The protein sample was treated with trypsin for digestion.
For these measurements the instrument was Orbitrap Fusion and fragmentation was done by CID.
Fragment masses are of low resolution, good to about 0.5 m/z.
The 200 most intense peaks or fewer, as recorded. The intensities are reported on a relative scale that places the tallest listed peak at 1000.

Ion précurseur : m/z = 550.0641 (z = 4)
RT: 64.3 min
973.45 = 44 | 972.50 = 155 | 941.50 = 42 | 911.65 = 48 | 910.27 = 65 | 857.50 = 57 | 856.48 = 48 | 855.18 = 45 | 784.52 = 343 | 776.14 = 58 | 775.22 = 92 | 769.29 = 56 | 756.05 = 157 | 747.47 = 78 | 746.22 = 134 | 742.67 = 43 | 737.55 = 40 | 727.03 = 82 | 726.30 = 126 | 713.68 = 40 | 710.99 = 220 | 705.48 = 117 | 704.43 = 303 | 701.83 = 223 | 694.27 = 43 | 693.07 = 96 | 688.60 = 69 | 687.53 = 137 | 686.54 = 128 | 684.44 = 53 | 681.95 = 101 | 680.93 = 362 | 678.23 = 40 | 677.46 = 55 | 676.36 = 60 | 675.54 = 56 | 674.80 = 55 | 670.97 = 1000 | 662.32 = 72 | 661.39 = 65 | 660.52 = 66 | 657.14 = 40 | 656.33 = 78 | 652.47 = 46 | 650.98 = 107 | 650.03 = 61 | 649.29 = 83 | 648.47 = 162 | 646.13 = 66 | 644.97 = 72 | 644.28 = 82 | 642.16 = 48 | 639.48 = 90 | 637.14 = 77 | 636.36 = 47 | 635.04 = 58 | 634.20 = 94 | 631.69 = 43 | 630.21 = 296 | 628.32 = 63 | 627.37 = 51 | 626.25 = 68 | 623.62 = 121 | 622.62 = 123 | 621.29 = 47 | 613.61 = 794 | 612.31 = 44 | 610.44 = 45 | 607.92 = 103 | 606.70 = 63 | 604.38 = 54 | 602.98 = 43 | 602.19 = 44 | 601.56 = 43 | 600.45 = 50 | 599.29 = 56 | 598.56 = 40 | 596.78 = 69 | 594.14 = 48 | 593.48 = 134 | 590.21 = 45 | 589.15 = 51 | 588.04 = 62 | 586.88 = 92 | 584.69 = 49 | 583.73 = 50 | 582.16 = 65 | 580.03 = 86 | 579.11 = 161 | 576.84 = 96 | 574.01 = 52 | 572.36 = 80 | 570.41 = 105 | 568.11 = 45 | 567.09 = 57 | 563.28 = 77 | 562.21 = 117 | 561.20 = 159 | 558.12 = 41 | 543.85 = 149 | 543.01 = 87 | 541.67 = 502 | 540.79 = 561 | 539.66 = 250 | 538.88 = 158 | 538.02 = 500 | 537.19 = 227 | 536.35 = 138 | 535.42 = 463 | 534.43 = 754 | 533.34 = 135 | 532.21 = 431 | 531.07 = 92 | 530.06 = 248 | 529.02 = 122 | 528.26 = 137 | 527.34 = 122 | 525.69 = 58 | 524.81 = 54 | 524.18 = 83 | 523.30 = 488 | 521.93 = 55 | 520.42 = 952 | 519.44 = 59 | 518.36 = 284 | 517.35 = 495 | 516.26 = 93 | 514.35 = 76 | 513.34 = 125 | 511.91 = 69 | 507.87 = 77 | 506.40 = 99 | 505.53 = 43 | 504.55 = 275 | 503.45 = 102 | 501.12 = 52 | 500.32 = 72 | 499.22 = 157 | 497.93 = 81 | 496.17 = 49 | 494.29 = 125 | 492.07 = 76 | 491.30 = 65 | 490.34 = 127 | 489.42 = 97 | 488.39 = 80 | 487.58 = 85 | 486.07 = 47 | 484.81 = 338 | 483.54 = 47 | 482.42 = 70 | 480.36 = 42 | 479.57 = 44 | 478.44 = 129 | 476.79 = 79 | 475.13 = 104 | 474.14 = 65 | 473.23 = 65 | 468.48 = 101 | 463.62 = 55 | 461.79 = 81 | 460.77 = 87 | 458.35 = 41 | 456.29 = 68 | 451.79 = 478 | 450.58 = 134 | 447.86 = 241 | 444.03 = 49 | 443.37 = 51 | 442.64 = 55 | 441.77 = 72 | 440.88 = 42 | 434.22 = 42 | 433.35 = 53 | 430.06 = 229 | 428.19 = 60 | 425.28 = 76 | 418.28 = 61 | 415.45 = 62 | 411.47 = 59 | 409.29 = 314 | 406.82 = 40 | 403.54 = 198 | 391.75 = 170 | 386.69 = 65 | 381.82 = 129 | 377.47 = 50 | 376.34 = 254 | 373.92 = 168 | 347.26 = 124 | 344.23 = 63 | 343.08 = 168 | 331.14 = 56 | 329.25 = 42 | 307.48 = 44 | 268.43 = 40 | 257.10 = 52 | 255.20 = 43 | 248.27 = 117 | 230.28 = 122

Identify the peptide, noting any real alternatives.
(+229.16)-VTSLGK(+42.01)DWHRPC(+57.02)LK(+229.16) (99%)

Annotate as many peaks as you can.
329.25 [b1], 376.34 [y1], 377.47 [y1 isotope], 409.29 [y7+++], 451.79 [y5++], 484.81 [b10+++], 489.42 [y2], 517.35 [b3], 520.42 [y6++], 523.30 [y10+++], 613.61 [y7++], 630.21 [b4], 648.47 [b9++], 670.97 [y8++], 726.30 [b10++], 746.22 [y4], 756.05 [y9++], 784.52 [y10++], 857.50 [b6], 972.50 [b7], 973.45 [b7 isotope]